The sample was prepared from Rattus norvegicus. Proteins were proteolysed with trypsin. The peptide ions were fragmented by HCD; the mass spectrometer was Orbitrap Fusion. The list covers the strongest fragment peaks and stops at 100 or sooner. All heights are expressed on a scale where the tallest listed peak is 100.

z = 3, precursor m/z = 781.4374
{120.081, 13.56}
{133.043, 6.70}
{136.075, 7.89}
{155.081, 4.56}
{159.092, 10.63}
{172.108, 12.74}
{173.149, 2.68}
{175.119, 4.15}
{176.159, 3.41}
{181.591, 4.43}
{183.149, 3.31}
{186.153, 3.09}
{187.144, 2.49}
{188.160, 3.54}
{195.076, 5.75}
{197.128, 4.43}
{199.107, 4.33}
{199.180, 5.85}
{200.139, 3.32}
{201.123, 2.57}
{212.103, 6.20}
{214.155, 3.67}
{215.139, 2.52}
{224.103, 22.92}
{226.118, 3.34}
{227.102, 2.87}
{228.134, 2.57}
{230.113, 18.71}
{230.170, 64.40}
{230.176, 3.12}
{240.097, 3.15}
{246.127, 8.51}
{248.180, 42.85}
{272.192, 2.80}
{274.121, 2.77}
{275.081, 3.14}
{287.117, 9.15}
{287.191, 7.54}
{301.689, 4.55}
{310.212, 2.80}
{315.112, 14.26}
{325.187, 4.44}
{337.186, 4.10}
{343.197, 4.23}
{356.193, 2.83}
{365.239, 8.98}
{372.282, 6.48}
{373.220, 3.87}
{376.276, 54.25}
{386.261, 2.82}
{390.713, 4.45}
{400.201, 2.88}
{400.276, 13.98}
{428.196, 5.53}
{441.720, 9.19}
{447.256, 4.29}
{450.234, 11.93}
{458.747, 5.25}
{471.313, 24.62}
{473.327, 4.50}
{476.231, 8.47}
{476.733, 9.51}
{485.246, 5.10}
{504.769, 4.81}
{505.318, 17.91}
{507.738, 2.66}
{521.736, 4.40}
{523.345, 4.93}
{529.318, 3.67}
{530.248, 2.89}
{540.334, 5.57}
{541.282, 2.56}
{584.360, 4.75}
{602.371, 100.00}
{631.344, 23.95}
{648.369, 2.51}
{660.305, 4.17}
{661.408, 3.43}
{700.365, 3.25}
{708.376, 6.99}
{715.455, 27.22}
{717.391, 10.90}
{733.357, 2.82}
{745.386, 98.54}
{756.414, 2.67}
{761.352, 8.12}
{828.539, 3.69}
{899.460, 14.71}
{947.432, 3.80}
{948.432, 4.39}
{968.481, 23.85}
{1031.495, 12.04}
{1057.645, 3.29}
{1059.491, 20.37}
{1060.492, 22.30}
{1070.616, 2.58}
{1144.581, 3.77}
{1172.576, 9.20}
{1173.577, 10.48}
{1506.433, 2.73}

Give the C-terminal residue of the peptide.
Lysine (K)

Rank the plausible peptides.
(+229.16)-GLAC(+57.02)NPGC(+57.02)IITQILPEK(+229.16)
Confidence: 0.99

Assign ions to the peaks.
376.28 is y1 +K(+229.16); 505.32 is y2 +E; 602.37 is y3 +P; 301.69 is y3²⁺; 715.46 is y4 +L; 828.54 is y5 +I; 1057.65 is y7 +TQ; 287.19 is b1 +(+229.16)-G; 400.28 is b2 +L; 471.31 is b3 +A; 631.34 is b4 +C(+57.02); 745.39 is b5 +N; 899.46 is b7 +PG; 1059.49 is b8 +C(+57.02); 1172.58 is b9 +I; 584.36 is y3-H2O; 372.28 is a2; 717.39 is a5; 1031.50 is a8; 1144.58 is a9; 155.08 is internal PG; 187.14 is internal IT-CO; 197.13 is internal IT-H2O; 199.11 is internal PE-CO; 212.10 is internal NP; 215.14 is internal IT; 227.10 is internal PE; 230.11 is internal TQ; 246.13 is internal C(+57.02)I-CO; 274.12 is internal C(+57.02)I; 275.08 is internal C(+57.02)N; 315.11 is internal PGC(+57.02); 325.19 is internal ITQ-H2O; 343.20 is internal ITQ; 428.20 is internal PGC(+57.02)I; 541.28 is internal PGC(+57.02)II; 133.04 is Imm-C(cam); 230.17 is intact tag; 1060.49 is b8+i; 1173.58 is b9+i

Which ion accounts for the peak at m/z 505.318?
At m/z 505.318 the ion is y2, which denotes the last 2 residues (EK), charge 1+.

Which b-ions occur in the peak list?
b1, b2, b3, b4, b5, b7, b8 and b9.